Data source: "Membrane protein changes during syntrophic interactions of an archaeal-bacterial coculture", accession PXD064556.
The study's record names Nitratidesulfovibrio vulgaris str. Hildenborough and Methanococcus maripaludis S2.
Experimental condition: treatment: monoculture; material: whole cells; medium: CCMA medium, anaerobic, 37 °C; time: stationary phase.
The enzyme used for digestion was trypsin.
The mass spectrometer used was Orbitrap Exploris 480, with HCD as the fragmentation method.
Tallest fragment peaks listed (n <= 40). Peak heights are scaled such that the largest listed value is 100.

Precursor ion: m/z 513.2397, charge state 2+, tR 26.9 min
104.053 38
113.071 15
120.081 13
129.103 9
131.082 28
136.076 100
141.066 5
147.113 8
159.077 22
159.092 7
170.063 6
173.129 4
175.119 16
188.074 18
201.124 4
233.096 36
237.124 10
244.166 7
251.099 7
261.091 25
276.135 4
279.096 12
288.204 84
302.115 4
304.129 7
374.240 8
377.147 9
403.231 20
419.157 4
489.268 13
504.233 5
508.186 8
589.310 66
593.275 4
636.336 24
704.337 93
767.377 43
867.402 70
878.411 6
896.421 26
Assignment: GTYDWDIR
Confidence: very high
PTMs: none | Elemental formula: C46H64N12O15 | Calculated monoisotopic mass: 1024.4614 Da | Matched intensity: 61% | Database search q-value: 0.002 | Neutral mass: 1024.465 Da | Order not shown by the fragments: G1-T2
Ions assigned: a2 131.082; imm(Y) 136.076; b2-H2O 141.066; b2 159.077; imm(W) 159.092; y1 175.119; YD internal 279.096; y2 288.204; DW internal 302.115; b3-H2O 304.129; y3 403.231; b4-H2O 419.157; p-H2O(2+) 504.233; y4 589.310; y5 704.337; y6 867.402